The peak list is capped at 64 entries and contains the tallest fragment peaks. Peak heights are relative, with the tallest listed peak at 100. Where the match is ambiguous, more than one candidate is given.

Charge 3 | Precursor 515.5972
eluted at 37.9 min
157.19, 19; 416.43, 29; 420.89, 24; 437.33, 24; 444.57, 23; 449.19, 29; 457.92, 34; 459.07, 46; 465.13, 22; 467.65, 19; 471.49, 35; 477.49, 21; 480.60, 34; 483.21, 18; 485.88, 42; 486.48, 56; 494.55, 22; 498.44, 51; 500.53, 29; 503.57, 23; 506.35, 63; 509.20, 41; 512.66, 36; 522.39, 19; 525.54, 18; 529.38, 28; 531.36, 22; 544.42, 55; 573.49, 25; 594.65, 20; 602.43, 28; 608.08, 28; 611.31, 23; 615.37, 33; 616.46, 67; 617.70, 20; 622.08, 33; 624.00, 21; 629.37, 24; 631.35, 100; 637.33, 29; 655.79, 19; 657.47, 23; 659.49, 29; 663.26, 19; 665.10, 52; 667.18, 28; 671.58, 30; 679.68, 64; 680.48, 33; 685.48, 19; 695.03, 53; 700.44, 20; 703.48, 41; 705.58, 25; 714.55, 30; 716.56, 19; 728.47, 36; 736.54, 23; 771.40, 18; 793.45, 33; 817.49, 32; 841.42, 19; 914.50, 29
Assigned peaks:
157.19,y1-H2O
416.43,y3
457.92,y8^2
465.13,b9^2
509.20,b10^2
529.38,y4
544.42,b5
616.46,y5
622.08,b12^2
631.35,b6
685.48,y6-H2O
695.03,y13^2
703.48,y6
728.47,b7
817.49,y7
914.50,y8
Putative IDs:
- RSANDSPNSSILQR (almost certain)
Mass error: -0.3 ppm; Share of listed intensity explained: 31%; Cleavages seen: 9 of 13; Neutral mass: 1543.770 Da; Order taken from the database: S2-D5, Q13-R14

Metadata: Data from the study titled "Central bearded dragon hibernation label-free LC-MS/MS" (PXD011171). The sample was taken from Pogona vitticeps. The protease used was trypsin. The measurements were made on Orbitrap Fusion Lumos. Fragment tolerance: 0.5 m/z.